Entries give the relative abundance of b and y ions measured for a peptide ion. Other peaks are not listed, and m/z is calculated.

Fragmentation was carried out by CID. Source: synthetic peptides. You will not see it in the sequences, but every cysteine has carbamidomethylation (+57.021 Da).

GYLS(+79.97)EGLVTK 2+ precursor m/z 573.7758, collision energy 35
221.092	31	b2
248.160	51	y2
259.171	1	y5^2+
334.176	26	b3
347.229	41	y3
460.313	20	y4
463.733	96	y8^2+
501.174	7	b4
517.334	68	y5
545.265	28	y9^2+
630.217	7	b5
646.377	20	y6
687.239	4	b6
800.323	8	b7
813.375	100	y7
899.391	6	b8
926.459	51	y8
1000.439	9	b9

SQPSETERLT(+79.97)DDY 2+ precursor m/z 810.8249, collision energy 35
297.108	2	y2
313.151	1	b3
400.183	2	b4
412.135	3	y3
458.212	20	b8^2+
496.192	6	y7^2+
514.754	3	b9^2+
529.225	3	b5
546.716	2	y8^2+
593.149	6	y4
605.261	12	b10^2+
611.237	3	y9^2+
630.273	4	b6
654.753	52	y10^2+
662.774	8	b11^2+
703.280	100	y11^2+
706.233	8	y5
720.288	17	b12^2+
759.316	7	b7
767.309	8	y12^2+
862.334	3	y6
915.417	4	b8
991.377	3	y7
1028.501	9	b9
1092.425	6	y8
1209.515	1	b10
1221.467	2	y9
1308.499	6	y10
1324.542	3	b11
1405.552	28	y11

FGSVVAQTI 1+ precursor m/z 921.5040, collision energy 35
361.208	7	y3
391.198	9	b4
432.245	11	y4
490.266	36	b5
531.314	21	y5
561.303	36	b6
630.382	5	y6
689.362	100	b7
717.414	5	y7
790.409	98	b8

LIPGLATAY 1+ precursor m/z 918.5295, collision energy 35
494.334	2	b5
565.371	4	b6
666.419	7	b7
692.361	100	y7
737.456	31	b8